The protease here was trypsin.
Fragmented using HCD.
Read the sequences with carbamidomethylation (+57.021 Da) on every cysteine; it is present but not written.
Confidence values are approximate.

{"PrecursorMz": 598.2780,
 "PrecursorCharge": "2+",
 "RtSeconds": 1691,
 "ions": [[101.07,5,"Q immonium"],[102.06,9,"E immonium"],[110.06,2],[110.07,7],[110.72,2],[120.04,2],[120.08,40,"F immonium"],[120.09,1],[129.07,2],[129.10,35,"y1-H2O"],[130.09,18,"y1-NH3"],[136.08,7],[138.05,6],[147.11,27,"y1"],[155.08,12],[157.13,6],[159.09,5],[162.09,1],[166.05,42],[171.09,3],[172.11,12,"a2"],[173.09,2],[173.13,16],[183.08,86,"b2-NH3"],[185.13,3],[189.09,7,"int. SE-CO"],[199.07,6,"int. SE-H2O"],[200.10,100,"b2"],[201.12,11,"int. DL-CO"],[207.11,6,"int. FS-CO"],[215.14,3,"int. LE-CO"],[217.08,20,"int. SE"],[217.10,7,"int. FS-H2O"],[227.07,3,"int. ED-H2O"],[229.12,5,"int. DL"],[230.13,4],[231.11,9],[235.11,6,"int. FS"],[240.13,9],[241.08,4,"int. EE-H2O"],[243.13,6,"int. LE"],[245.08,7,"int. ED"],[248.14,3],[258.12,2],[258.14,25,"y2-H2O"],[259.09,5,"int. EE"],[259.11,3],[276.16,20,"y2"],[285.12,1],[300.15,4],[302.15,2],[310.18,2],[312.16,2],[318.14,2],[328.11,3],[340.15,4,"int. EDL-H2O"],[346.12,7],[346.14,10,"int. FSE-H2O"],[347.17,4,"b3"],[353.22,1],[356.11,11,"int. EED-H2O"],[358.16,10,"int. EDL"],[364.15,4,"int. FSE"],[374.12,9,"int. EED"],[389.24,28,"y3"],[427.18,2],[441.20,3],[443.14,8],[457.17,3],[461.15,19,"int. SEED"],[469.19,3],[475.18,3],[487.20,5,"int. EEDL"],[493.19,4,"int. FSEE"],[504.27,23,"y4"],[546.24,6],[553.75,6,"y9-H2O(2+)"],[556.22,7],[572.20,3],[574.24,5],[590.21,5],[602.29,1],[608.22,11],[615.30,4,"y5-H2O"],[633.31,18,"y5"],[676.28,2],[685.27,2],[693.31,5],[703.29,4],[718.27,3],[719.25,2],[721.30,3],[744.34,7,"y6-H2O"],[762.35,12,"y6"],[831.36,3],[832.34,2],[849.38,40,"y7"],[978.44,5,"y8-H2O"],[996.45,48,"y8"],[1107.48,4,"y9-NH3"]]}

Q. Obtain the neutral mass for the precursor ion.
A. Neutral mass: 1194.541 Da; formula: (m/z − 1.00728) × 2.

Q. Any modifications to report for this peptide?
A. No, none.

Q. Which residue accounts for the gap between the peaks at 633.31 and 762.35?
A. The gap equals 129.04 and corresponds to glutamate (E), which has a residue mass of 129.04.

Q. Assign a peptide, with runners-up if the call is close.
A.
#1 AQFSEEDLEK - almost certain, 99%

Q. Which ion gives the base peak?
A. For m/z 200.10, the assignment is b2: the first 2 residues (AQ), charge 1+.

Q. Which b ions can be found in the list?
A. b2 and b3.

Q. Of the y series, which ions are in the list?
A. y1, y2, y3, y4, y5, y6, y7 and y8.

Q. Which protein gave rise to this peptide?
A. NACHT, LRR and PYD domains-containing protein 6 (Nlrp6, Q91WS2), residues 456 to 465.